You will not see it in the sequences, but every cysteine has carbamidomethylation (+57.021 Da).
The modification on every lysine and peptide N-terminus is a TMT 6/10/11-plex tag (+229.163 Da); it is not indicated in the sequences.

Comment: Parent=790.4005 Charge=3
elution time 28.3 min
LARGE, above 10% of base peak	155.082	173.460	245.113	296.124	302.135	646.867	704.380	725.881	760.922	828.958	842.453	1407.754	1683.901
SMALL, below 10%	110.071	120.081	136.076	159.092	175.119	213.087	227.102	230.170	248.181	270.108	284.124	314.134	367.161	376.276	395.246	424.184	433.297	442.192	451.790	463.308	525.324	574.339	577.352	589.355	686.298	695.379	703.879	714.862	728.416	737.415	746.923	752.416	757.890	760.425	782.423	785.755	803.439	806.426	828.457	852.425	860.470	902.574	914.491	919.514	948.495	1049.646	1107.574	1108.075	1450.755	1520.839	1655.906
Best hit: KSDLFQDDLYPDTAGPE (99%)
Mods: only the fixed ones | Elemental formula: C100[13C]8H163N21[15N]2O36 | Precursor error: -1.8 ppm | Share of listed intensity explained: 71% | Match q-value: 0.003 | Order not shown by the fragments: K1-D3, P11-D12, T13-A14, P16-E17
Interpreted peaks: {"y2 +PE": 245.113, "y3 +G": 302.135, "y7": 686.298, "b3(2+) +KSD": 395.246, "b4 +L": 902.574, "b4(2+)": 451.790, "b5 +F": 1049.646, "b5(2+)": 525.324, "b6(2+) +Q": 589.355, "b7(2+) +D": 646.867, "b8 +D": 1407.754, "b8(2+)": 704.380, "b9 +L": 1520.839, "b9(2+)": 760.922, "b10 +Y": 1683.901, "b10(2+)": 842.453, "b12(2+) +PD": 948.495, "y2-H2O": 227.102, "y3-H2O": 284.124, "b8-H2O(2+)": 695.379, "b9-NH3(2+)": 752.416, "a10": 1655.906, "int GP": 155.082, "int PD": 213.087, "int PDT-H2O": 296.124, "int PDT": 314.134, "int PDTAG": 442.192, "imm. F": 120.081, "imm. Y": 136.076, "whole tag": 230.170}

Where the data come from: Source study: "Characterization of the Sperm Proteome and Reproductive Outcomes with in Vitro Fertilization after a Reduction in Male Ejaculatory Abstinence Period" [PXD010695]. The sample derives from Homo sapiens. The sample: material: sperm from semen; clinical group: normal. The digesting enzyme was trypsin. Fragmentation: HCD; instrument: Orbitrap Fusion.